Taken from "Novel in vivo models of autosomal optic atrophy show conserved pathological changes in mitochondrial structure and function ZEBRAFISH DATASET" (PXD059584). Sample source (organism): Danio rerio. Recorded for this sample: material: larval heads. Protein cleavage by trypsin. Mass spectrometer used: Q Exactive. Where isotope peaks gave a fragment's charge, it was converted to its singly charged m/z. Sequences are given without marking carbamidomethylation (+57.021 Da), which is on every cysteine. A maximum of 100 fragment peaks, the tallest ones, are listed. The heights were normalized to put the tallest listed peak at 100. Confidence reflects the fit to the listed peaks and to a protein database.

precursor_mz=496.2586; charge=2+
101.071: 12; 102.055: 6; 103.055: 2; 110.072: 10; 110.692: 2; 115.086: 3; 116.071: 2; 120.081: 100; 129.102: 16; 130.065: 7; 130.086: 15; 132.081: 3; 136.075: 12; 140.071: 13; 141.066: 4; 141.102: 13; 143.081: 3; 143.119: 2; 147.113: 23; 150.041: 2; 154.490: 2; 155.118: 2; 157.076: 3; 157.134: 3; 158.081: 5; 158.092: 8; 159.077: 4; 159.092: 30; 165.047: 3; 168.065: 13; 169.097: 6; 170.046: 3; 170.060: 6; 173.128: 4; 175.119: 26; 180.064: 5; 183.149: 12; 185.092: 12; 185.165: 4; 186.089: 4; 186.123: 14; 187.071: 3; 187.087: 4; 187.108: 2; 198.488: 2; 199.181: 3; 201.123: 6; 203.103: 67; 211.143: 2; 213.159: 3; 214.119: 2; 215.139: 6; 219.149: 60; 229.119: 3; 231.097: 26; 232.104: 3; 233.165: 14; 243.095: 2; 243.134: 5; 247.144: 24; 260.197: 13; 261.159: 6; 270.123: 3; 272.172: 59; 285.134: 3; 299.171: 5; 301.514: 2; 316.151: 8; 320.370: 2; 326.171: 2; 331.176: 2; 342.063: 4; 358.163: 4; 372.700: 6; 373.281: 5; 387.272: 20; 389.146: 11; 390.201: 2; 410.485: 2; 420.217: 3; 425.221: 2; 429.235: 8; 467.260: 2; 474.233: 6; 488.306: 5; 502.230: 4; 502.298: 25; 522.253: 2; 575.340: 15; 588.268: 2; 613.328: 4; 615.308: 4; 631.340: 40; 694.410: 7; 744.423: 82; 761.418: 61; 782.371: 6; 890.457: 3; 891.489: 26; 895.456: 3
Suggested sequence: TEWSDLLK
Assignment confidence: very strong, 99%
Modified residues: none
Elemental formula: C45H70N10O15
Calculated mass: 990.5022 Da
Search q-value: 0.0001
Source protein: ATP-dependent 6-phosphofructokinase (pfkma, Q66HV8)
Residues: 132-139
Observed mass: 990.503 Da
Residues the ladder does not order: none
Ion assignments: 203.103 a2; 761.418 y6; 159.092 imm(W); 231.097 b2; 147.113 y1; 129.102 y1-H2O; 575.340 y5; 130.086 y1-NH3; 260.197 y2; 389.146 internal WSD; 429.235 internal SDLL; 316.151 internal SDL; 372.700 y6-NH3(2+); 102.055 imm(E); 488.306 y4; 373.281 y3; 502.230 internal WSDL; 890.457 y7